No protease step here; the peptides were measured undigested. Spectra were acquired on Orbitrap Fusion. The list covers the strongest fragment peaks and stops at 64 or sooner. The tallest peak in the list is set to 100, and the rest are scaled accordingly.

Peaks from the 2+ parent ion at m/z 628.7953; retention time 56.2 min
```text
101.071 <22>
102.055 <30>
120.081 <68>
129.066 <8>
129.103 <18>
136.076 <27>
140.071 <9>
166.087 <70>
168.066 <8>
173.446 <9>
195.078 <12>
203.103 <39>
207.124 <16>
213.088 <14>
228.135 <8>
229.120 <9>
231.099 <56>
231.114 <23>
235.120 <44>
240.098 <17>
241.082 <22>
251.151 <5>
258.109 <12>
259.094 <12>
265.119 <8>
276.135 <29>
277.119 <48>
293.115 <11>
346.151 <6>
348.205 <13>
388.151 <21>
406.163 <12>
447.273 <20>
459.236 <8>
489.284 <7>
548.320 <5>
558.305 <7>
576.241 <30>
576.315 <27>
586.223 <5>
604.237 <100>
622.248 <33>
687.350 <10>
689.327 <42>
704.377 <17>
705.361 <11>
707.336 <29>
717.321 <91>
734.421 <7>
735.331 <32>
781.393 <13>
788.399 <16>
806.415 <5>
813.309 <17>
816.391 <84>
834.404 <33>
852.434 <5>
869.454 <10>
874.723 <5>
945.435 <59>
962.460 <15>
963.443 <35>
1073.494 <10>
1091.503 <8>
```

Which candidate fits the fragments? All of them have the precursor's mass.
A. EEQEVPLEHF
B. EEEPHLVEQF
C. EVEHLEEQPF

Selected: B, EEEPHLVEQF. Ion types: b and y; matched: 3 for A, 8 for B and 3 for C.

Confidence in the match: 99%
Identified fragments: immonium Q 101.071; a_1 102.055; immonium F 120.081; y_1 166.087; int(PH-CO) 207.124; int(VE) 229.120; a_2 231.099; int(PH) 235.120; int(EQ-H2O) 240.098; b_2-H2O 241.082; int(HL) 251.151; int(EQ) 258.109; b_2 259.094; y_2-H2O 276.135; y_2-NH3 277.119; int(PHL) 348.205; y_3-NH3 406.163; int(PHLV) 447.273; int(PHLVE) 576.315; b_5-H2O 604.237; b_5 622.248; int(PHLVEQ) 704.377; a_6 707.336; b_6-H2O 717.321; b_6 735.331; b_7-H2O 816.391; b_7 834.404; y_7-NH3 852.434; y_7 869.454; b_8-H2O 945.435; b_8 963.443; b_9-H2O 1073.494; b_9 1091.503